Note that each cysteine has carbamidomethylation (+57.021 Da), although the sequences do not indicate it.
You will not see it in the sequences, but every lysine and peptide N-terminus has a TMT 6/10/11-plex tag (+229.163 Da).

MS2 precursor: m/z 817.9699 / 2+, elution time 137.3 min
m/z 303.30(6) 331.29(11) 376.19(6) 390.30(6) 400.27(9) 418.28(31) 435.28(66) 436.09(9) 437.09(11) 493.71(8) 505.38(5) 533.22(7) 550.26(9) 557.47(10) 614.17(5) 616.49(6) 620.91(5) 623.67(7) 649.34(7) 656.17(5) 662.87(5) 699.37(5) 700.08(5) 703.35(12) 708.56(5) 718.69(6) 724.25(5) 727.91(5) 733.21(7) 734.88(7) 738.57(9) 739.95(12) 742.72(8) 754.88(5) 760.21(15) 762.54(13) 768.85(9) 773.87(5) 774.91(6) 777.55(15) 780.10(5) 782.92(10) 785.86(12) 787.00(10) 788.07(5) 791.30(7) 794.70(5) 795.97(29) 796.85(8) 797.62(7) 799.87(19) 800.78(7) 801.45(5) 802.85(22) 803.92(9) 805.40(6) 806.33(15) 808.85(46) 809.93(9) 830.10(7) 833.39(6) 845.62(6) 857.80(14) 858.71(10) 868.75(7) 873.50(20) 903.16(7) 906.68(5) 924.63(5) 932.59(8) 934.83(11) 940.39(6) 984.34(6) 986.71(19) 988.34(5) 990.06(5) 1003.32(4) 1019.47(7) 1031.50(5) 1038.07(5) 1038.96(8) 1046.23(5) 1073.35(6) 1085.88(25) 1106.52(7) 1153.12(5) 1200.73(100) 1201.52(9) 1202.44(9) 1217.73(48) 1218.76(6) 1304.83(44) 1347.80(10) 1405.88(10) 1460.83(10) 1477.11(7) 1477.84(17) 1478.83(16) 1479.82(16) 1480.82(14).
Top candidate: TSPTSGLLVDFLR
Match probability: 99%
Other contenders: none
Modified residues: only the fixed ones | Calculated mass: 1633.9242 Da | Backbone bonds with an ion: 11 of 12 | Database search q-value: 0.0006 | Source protein: Vam6/Vps39-like protein vacuolar protein sorting-associated protein 39 (PAPYR_5100, A0ABQ8ULC7) | Protein positions: 713-725 | Taxon: Paratrimastix pyriformis | Residues whose order the peaks leave open: P3-T4
Peaks accounted for: 435.28: y3 | 550.26: y4 | 649.34: y5 | 762.54: y6 | 932.59: y8 | 1217.73: y11 | 1304.83: y12 | 331.29: b1 | 418.28: b2 | 616.49: b4 | 703.35: b5 | 760.21: b6 | 873.50: b7 | 986.71: b8 | 1085.88: b9 | 1200.73: b10 | 1347.80: b11 | 1460.83: b12 | 533.22: y4-NH3 | 400.27: b2-H2O | 303.30: a1 | 390.30: a2 | 808.85: prec-H2O 2+ | 436.09: y3 isotope | 1218.76: y11 isotope

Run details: The sample is from Paratrimastix pyriformis. Experimental condition: material: cells; tmt channels: differential centrifugation subcellular fractions (LOPIT). For digestion, trypsin was used. Fragmentation by CID; spectra measured on Orbitrap Fusion. Fragment tolerance: 0.5 m/z.